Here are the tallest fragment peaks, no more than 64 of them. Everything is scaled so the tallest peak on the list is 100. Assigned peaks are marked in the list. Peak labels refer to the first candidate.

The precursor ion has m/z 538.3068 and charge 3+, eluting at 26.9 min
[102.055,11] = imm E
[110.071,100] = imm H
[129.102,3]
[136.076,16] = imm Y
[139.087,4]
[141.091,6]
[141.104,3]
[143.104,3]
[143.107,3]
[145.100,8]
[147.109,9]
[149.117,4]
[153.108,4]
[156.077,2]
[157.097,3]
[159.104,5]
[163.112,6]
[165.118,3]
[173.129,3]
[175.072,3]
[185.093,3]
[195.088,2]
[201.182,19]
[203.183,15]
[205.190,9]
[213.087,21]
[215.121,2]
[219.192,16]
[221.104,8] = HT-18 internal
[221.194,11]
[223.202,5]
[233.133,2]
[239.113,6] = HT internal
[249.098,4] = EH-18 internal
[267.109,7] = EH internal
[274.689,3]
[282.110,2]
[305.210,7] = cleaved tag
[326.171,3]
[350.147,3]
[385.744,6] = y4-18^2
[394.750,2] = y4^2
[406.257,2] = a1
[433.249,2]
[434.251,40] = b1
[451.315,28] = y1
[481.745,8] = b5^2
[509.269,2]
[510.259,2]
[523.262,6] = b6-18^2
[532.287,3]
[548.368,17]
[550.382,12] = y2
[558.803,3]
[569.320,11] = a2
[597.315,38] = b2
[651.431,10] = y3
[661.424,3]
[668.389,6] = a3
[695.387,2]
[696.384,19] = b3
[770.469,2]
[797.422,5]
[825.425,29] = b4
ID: [iTRAQ8plex]-EYVEHTVK[iTRAQ8plex], probability 99%
PTMs: an iTRAQ 8-plex tag on the N-terminus and an iTRAQ 8-plex tag on K8
Calculated mass: 1611.9082 Da
Share of listed intensity explained: 62%
Backbone bonds with an ion: 7 of 7
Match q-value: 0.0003
Protein's organism: Capra hircus

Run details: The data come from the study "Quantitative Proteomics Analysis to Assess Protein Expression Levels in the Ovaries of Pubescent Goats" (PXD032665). Derived from Capra hircus. Proteins were subjected to digestion with trypsin. The experiment used Q Exactive HF as its mass spectrometer.